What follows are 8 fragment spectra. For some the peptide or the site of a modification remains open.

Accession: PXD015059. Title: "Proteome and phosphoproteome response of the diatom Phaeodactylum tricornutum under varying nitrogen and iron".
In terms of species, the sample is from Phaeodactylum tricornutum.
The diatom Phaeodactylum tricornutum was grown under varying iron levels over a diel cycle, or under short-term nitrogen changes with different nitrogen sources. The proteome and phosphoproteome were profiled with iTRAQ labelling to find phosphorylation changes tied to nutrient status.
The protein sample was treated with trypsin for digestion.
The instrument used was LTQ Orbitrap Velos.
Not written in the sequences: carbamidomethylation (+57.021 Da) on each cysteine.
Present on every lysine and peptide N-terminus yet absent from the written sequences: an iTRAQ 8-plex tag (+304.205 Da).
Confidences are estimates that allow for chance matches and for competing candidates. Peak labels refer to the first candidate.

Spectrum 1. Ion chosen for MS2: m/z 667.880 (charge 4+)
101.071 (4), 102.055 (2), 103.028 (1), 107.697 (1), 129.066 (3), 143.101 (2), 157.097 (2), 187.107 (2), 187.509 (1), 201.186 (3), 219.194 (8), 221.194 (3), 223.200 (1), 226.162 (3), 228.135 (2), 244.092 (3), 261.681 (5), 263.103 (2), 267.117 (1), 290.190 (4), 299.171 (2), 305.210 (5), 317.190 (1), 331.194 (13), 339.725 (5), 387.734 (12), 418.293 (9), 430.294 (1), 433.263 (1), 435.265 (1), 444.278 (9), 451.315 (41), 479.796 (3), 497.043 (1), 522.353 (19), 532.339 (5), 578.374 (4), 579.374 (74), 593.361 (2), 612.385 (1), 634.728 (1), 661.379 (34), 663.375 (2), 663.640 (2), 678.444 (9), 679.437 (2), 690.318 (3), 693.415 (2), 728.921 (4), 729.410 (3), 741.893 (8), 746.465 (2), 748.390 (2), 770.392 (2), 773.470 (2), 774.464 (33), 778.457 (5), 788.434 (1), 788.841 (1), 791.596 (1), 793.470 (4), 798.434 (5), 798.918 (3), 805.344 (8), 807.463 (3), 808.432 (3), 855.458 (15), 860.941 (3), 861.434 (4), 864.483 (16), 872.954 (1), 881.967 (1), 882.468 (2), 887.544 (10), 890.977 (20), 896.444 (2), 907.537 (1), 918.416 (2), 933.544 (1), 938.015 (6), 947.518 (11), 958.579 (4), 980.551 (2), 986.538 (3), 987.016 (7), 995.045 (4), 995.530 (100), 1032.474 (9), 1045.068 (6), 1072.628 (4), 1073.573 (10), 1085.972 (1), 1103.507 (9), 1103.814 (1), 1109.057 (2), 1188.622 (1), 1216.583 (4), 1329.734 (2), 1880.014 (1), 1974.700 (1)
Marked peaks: 101.071 [GA-CO internal] | 102.055 [immonium E] | 129.066 [GA internal] | 157.097 [VG internal] | 226.162 [y1++] | 228.135 [NI internal] | 244.092 [NE internal] | 261.681 [y2++] | 263.103 [DF internal] | 290.190 [y3++] | 299.171 [LAN internal] | 305.210 [tag ion] | 339.725 [y4++] | 418.293 [b1] | 451.315 [y1] | 522.353 [y2] | 532.339 [b2] | 579.374 [y3] | 661.379 [b3] | 663.375 [p-NH3++++] | 678.444 [y4] | 728.921 [b10++] | 741.893 [y11++] | 746.465 [a4] | 774.464 [b4] | 778.457 [b11++] | 793.470 [y5] | 798.434 [y12++] | 855.458 [y13++] | 864.483 [b13++] | 881.967 [y14-H2O++] | 882.468 [y14-NH3++] | 887.544 [b5] | 890.977 [y14++] | 938.015 [b14++] | 947.518 [y15++] | 958.579 [b6] | 987.016 [b15-NH3++] | 995.045 [y16-H2O++] | 995.530 [b15++] | 1045.068 [b16++] | 1072.628 [b7] | 1073.573 [b17++]
Proposed peptide: INELLANIDRVGDFDVGAK via the M+1 peak (very high, 99%)
Theoretical neutral mass: 2666.4853 Da
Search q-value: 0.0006
Residues the ladder does not order: D9-R10, G12-D13

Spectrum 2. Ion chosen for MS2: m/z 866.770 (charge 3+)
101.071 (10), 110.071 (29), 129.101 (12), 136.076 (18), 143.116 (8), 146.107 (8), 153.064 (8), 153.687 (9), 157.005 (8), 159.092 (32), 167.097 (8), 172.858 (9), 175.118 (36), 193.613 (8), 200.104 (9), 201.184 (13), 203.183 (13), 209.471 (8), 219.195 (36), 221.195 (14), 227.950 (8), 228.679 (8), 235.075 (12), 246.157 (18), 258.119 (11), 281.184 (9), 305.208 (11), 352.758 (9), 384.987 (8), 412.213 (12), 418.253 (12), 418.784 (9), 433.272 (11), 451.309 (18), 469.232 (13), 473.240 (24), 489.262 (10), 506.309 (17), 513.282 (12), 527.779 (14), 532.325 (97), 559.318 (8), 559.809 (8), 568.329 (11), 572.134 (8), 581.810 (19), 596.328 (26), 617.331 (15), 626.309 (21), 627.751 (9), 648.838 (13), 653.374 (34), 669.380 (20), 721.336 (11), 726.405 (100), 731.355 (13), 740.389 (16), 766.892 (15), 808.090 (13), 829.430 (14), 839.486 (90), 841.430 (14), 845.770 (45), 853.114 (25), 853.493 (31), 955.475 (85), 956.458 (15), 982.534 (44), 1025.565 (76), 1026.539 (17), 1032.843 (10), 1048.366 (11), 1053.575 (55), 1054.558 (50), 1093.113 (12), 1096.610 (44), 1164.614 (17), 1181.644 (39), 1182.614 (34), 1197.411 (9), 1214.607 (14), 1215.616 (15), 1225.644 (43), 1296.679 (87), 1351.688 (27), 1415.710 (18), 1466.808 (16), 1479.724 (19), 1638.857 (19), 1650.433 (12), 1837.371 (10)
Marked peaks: 101.071 [immonium Q] | 136.076 [immonium Y] | 175.118 [y1] | 246.157 [y2] | 418.253 [y7-H2O++] | 433.272 [b2] | 506.309 [y4] | 568.329 [a3] | 596.328 [b3] | 653.374 [y5] | 740.389 [b5] | 841.430 [b6] | 853.493 [y7] | 955.475 [b7] | 982.534 [y8] | 1053.575 [y9] | 1054.558 [b8] | 1164.614 [b9-H2O] | 1181.644 [y10] | 1182.614 [b9] | 1415.710 [y12]
Proposed peptide: GAYGSTNVQSM[Oxidation]QAESLFFLAR via the M+1 peak (high, 95%)
Theoretical neutral mass: 2596.2898 Da
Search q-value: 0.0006
Residues the ladder does not order: G1-A2, G4-S5, S10-M11, S15-L16, F18-L19

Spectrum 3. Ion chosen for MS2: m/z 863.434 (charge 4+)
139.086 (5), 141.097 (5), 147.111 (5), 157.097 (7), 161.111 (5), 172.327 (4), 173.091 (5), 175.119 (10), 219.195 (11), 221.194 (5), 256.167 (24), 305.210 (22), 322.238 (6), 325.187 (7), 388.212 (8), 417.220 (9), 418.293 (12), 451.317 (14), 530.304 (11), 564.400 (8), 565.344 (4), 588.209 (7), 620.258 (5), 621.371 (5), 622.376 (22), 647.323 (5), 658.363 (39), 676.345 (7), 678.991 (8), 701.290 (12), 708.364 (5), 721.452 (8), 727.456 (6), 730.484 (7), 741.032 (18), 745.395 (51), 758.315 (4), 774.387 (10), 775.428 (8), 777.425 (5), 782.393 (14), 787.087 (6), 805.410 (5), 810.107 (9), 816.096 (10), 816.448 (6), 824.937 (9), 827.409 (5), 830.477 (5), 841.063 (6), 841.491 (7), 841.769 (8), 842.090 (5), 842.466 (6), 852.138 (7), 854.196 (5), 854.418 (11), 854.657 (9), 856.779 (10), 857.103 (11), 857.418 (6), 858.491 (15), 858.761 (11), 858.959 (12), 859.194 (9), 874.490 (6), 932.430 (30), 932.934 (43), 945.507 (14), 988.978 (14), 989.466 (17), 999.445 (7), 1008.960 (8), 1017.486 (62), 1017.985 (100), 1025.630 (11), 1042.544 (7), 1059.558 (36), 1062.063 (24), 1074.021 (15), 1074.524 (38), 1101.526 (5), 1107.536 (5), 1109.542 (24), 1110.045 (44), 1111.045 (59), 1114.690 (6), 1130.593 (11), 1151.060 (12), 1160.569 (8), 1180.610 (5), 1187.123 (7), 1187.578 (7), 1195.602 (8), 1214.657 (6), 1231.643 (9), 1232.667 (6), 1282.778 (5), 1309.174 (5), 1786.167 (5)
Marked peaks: 175.119 [y1] | 305.210 [tag ion] | 417.220 [y4] | 530.304 [y5] | 658.363 [y7] | 676.345 [b4] | 745.395 [y8] | 775.428 [b5] | 858.491 [y9] | 874.490 [b6] | 932.430 [b14++] | 932.934 [b14++ isotope] | 945.507 [y10] | 988.978 [b15++] | 1008.960 [b16-NH3++] | 1017.486 [b16++] | 1017.985 [b16++ isotope] | 1042.544 [y11-NH3] | 1059.558 [y11] | 1074.021 [b17++] | 1074.524 [b17++ isotope] | 1109.542 [b18++] | 1110.045 [b18++ isotope] | 1130.593 [y12] | 1151.060 [b19-H2O++] | 1195.602 [b20++] | 1231.643 [y13]
Proposed peptide: GAENVVFSTHCQNDLGLATANSLSGALNGAR via the M+2 peak (high, 90%)
Theoretical neutral mass: 3447.7108 Da
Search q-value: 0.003
Residues the ladder does not order: G1-N4, F7-D14, G25-A26, N28-A30

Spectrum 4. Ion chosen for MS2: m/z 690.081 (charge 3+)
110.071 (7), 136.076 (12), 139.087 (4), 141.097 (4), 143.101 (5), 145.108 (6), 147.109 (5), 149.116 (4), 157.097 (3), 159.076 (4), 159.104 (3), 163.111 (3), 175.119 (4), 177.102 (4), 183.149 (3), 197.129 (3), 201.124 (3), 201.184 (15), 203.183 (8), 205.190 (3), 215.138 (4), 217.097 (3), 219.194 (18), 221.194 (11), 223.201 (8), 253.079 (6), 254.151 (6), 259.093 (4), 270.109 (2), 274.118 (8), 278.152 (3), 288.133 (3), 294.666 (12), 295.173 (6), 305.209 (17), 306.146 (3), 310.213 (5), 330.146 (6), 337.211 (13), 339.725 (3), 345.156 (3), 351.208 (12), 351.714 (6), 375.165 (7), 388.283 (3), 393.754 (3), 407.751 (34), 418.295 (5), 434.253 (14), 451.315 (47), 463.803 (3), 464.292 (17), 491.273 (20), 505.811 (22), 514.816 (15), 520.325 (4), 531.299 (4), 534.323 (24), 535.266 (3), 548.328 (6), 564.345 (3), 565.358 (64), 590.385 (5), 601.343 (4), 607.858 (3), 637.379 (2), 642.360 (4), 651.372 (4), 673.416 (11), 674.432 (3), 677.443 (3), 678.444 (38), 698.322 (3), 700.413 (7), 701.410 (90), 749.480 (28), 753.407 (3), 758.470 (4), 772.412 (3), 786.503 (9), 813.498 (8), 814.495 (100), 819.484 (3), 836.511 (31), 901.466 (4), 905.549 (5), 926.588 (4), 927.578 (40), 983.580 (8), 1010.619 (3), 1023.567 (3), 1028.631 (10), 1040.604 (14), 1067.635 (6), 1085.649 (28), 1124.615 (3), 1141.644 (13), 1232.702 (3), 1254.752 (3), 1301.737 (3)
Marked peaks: 159.076 [TG internal] | 197.129 [LT-H2O internal] | 215.138 [LT internal] | 288.133 [TGF-H2O internal] | 305.209 [tag ion] | 306.146 [TGF internal] | 339.725 [y3++] | 434.253 [b1] | 451.315 [y1] | 491.273 [b2] | 548.328 [y2-NH3] | 565.358 [y2] | 673.416 [a4] | 678.444 [y3] | 701.410 [b4] | 749.480 [y4] | 786.503 [a5] | 814.495 [b5] | 819.484 [y5-NH3] | 836.511 [y5] | 927.578 [b6] | 983.580 [y6] | 1010.619 [b7-H2O] | 1023.567 [y7-NH3] | 1028.631 [b7] | 1040.604 [y7] | 1067.635 [b8-H2O] | 1085.649 [b8] | 1124.615 [y8-NH3] | 1141.644 [y8] | 1232.702 [b9] | 1301.737 [b10-H2O]
Proposed peptide: Q[Deamidated]GPIILTGFSALNK (very high, 99%)
Theoretical neutral mass: 2067.2190 Da
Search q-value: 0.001
Residues the ladder does not order: P3-I4

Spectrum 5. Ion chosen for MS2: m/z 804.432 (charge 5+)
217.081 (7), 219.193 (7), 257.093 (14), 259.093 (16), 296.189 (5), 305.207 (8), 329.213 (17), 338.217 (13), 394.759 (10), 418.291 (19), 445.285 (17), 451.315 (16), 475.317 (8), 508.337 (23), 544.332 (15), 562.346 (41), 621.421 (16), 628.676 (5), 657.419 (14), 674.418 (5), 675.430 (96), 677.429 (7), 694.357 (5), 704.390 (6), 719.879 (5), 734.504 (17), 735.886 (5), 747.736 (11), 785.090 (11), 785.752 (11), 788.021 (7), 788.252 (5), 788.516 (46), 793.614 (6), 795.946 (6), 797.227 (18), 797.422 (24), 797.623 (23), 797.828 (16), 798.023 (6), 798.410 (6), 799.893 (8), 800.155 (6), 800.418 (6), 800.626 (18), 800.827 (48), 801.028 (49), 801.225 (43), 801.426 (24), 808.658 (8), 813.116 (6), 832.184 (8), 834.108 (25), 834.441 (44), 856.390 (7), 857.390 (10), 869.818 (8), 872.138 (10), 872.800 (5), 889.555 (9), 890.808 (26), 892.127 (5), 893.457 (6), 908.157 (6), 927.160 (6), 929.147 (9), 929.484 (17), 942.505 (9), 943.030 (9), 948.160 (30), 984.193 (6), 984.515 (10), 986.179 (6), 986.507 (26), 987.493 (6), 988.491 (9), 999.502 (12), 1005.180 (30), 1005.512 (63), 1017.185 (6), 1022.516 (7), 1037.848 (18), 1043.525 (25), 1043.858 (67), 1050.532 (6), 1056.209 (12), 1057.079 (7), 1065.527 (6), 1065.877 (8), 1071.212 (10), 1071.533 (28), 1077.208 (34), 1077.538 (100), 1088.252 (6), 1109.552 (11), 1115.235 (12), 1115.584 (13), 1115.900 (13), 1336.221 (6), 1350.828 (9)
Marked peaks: 296.189 [y4++] | 418.291 [b1] | 475.317 [b2] | 544.332 [b3-H2O] | 562.346 [b3] | 628.676 [y13+++] | 657.419 [b4-H2O] | 675.430 [b4] | 677.429 [KPF internal] | 704.390 [y15+++] | 785.090 [y17+++] | 788.516 [b5] | 800.626 [p-H2O^5] | 800.827 [p-NH3^5] | 801.028 [p-NH3^5 isotope] | 801.225 [p-NH3^5 2nd isotope] | 801.426 [p-NH3^5 3rd isotope] | 834.108 [y18+++] | 834.441 [y18+++ isotope] | 889.555 [b6] | 890.808 [y20+++] | 929.147 [y21+++] | 929.484 [y21+++ isotope] | 942.505 [y13++] | 948.160 [y22+++] | 986.179 [y23+++] | 986.507 [y23+++ isotope] | 1005.180 [y24+++] | 1005.512 [y24+++ isotope] | 1043.525 [y25+++] | 1043.858 [y25+++ isotope] | 1077.208 [y26+++] | 1077.538 [y26+++ isotope]
Proposed peptide: IGSLLTDGNGDGIM[Oxidation]IEQVGEEKPFSVDFLRR via the M+1 peak (low, 55%); else IGSLLTDGN[Deamidated]GDGIM[Oxidation]IEQVGEEKPFSVDFLRR (very low, 35%)
The 1 Da shift has two readings: isotope or deamidation.

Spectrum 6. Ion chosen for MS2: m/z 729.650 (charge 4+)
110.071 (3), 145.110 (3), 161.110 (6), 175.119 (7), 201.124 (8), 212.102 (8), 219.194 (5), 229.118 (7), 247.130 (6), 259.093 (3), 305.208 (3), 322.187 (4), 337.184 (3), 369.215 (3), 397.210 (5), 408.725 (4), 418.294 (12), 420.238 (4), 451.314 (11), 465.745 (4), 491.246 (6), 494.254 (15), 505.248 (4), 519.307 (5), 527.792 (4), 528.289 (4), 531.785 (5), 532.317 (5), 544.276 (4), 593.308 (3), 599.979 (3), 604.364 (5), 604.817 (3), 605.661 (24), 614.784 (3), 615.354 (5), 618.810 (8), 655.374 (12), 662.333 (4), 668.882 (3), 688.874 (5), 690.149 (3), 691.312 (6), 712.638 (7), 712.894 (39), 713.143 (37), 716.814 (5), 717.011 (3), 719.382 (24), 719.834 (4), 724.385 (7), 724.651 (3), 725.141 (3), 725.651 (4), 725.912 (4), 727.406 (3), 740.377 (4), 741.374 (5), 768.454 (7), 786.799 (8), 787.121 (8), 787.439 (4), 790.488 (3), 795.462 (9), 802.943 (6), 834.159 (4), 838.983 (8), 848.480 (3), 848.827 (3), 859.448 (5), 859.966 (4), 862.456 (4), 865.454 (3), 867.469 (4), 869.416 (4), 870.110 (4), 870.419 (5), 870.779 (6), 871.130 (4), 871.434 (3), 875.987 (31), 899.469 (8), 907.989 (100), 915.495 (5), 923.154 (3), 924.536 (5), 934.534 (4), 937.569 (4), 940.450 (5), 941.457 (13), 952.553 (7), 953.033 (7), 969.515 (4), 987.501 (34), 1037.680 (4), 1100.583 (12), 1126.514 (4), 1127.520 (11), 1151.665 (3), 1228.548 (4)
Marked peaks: 175.119 [y1] | 418.294 [b1] | 604.364 [b3] | 605.661 [y16+++] | 615.354 [y11++] | 688.874 [y12++] | 719.382 [b4] | 725.141 [p-NH3++++] | 859.448 [y15++] | 875.987 [y16-CH4SO++] | 899.469 [y16-NH3++] | 907.989 [y16++] | 952.553 [y9-NH3] | 987.501 [b7] | 1100.583 [b8]
Proposed peptide: IGEDPNGIPNNLM[Oxidation]PYVAQVAIGRR via the M+1 peak (high, 90%)
Theoretical neutral mass: 2913.5438 Da
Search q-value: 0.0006
Residues the ladder does not order: G2-E3, P5-G7, N10-L12, P14-R23

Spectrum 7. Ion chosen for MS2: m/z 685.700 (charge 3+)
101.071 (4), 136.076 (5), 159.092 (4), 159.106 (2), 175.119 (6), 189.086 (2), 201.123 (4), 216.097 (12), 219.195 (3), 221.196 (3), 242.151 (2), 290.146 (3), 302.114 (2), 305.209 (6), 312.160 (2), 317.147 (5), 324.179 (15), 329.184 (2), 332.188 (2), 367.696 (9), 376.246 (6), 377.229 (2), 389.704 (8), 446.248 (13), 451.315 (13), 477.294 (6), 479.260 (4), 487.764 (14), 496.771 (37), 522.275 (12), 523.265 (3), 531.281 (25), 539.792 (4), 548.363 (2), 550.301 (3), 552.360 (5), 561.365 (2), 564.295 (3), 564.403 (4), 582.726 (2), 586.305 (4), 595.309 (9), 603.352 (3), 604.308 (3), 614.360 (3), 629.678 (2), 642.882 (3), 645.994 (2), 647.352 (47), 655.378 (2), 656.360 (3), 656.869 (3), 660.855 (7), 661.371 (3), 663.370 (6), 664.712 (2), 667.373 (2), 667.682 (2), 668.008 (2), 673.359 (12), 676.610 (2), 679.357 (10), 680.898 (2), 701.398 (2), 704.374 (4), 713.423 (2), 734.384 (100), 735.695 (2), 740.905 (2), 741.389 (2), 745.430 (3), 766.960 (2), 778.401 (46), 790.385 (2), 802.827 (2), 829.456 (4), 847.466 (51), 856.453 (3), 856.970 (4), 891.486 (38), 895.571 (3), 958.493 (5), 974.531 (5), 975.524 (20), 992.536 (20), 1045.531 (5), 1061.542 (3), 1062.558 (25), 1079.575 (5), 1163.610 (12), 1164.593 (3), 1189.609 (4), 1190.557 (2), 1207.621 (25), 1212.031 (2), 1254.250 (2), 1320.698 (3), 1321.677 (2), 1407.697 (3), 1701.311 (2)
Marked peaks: 101.071 [immonium Q] | 159.092 [immonium W] | 175.119 [y1] | 189.086 [TS internal] | 201.123 [IS internal] | 216.097 [SQ internal] | 242.151 [QI internal] | 290.146 [y2] | 302.114 [WD internal] | 317.147 [TSQ internal] | 324.179 [y5++] | 329.184 [SQI internal] | 367.696 [y6++] | 376.246 [b1] | 477.294 [b2] | 479.260 [y8-H2O++] | 523.265 [y9-NH3++] | 550.301 [y4] | 647.352 [y5] | 663.370 [b3] | 679.357 [p-H2O+++] | 734.384 [y6] | 778.401 [b4] | 829.456 [y7-H2O] | 847.466 [y7] | 891.486 [b5] | 958.493 [y8-NH3] | 974.531 [b6-H2O] | 975.524 [y8] | 992.536 [b6] | 1045.531 [y9-NH3] | 1062.558 [y9] | 1079.575 [b7] | 1163.610 [y10] | 1189.609 [b8-H2O] | 1207.621 [b8] | 1320.698 [b9]
Proposed peptide: ATWDLTSQISPFLDR via the M+1 peak (very high, 99%)
Theoretical neutral mass: 2053.0787 Da
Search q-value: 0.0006
Residues the ladder does not order: F12-L13

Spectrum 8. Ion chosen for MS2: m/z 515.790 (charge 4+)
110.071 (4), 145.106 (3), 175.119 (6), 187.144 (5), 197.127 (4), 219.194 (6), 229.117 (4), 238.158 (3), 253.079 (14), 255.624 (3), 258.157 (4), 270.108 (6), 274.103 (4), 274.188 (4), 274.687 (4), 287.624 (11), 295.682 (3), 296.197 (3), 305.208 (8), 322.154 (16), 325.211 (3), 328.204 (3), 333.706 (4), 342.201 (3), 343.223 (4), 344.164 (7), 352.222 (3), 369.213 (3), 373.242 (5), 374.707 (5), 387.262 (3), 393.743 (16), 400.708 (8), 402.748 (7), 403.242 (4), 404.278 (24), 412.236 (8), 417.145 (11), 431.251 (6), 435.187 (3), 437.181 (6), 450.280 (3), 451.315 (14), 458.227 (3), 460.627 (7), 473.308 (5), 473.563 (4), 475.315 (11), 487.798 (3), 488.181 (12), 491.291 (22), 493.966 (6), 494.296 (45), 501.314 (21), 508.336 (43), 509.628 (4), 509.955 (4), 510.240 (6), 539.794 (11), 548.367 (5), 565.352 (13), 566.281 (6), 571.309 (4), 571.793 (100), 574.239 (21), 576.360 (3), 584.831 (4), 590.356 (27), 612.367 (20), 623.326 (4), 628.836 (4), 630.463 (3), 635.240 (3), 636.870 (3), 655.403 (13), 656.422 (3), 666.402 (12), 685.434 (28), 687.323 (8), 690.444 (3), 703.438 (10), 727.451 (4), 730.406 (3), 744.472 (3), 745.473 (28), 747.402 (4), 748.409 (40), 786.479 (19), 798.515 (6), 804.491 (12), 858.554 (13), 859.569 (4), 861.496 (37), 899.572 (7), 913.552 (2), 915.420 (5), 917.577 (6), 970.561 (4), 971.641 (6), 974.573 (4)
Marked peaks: 305.208 [tag ion] | 328.204 [y3++] | 451.315 [y1] | 488.181 [P[Oxidation]GDMA internal] | 491.291 [b1] | 508.336 [y2] | 571.793 [y8++] | 590.356 [b2] | 655.403 [y3] | 685.434 [b3-H2O] | 703.438 [b3] | 786.479 [b4-H2O] | 804.491 [b4] | 899.572 [b5-H2O] | 917.577 [b5]
Proposed peptide: WVLTIP[Oxidation]GDMAFGK via the M+1 peak (low, 60%); else WVLTIPGDM[Oxidation]AFGK via the M+1 peak (very low, 35%)
The doubt is over which residue is modified.